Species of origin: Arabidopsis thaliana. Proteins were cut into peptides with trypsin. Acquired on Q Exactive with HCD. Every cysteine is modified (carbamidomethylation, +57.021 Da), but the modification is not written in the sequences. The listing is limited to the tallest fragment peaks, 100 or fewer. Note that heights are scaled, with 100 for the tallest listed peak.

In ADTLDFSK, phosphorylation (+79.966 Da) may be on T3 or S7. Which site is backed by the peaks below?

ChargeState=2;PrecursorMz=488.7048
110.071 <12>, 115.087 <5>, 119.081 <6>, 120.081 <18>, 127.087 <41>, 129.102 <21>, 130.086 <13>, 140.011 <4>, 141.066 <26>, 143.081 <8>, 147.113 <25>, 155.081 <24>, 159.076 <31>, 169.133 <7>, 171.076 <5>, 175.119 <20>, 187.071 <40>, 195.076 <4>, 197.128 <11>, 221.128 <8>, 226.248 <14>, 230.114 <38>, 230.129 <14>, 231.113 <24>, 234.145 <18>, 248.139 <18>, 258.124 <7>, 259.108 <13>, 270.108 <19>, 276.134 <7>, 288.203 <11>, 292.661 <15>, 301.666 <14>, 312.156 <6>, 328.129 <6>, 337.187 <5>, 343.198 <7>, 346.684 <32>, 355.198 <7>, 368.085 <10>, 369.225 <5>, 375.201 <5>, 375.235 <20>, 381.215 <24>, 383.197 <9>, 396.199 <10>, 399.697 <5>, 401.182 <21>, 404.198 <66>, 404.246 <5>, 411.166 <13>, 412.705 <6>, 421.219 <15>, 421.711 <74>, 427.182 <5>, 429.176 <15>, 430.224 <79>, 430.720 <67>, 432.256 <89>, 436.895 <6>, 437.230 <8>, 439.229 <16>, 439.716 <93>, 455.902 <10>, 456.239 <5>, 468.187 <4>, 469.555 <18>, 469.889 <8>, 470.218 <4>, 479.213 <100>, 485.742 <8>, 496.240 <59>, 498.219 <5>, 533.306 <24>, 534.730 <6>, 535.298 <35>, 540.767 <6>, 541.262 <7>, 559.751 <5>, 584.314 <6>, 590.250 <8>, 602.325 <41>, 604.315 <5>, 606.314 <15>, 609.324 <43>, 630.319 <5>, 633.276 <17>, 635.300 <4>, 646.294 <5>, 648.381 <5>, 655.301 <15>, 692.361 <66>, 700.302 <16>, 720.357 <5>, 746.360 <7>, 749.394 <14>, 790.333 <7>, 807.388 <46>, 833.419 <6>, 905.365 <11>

Placement on T3 fits y(3) at 381.215, y(4) at 496.240 and y(5) at 609.324; placement on S7 does not. The modification resides on T3; written in full, ADT[Phospho]LDFSK.

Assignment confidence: 99%
Fragment annotation: {"immonium F": 120.081, "y(1)-H2O": 129.102, "y(1)-NH3": 130.086, "y(1)": 147.113, "a(2)": 159.076, "b(2)": 187.071, "y(2)": 234.145, "b(3)-H3PO4": 270.108, "y(6)-H3PO4^2": 346.684, "b(3)": 368.085, "y(3)": 381.215, "b(4)-H3PO4": 383.197, "y(7)-H3PO4^2": 404.198, "p-H3PO4^2": 439.716, "y(4)-NH3": 479.213, "y(4)": 496.240, "b(5)-H3PO4": 498.219, "y(5)": 609.324, "y(6)-H3PO4": 692.361, "y(6)": 790.333, "y(7)-H3PO4": 807.388, "y(7)": 905.365}